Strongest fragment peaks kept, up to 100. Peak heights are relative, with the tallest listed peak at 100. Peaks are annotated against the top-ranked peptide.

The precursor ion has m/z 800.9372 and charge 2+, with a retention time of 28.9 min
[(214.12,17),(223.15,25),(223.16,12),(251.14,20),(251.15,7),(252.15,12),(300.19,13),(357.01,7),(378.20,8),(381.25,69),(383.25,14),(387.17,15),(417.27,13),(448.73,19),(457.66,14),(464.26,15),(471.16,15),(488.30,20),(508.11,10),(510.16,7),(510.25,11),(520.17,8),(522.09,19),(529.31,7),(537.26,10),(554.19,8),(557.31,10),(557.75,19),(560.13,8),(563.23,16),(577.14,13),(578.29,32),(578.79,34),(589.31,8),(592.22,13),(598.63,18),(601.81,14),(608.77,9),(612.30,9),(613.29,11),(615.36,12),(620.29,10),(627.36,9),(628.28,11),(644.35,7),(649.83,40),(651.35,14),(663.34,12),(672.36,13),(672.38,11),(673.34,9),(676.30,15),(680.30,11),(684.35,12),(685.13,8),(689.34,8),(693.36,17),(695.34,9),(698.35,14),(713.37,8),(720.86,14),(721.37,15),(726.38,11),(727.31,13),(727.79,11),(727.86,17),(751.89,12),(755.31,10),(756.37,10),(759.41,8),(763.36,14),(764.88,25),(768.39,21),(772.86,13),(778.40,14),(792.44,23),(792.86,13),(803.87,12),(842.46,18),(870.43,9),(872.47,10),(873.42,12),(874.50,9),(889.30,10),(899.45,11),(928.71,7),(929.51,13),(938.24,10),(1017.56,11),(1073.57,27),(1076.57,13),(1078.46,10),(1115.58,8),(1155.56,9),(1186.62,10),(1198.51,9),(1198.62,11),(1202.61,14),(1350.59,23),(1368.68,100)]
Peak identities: [(615.36, "y6"), (672.38, "y7"), (759.41, "y8"), (1073.57, "y12"), (1202.61, "y13"), (601.81, "y13 2+"), (651.35, "y14 2+"), (300.19, "b3"), (672.36, "b7"), (842.46, "b9"), (381.25, "b4-H2O")]
Best hit: VVTVEGSGLSGQAGAIR [80%]

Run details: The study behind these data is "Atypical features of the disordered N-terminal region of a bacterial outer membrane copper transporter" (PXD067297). The analysed material came from Caulobacter vibrioides NA1000. The digestion used trypsin. Acquired on timsTOF Pro.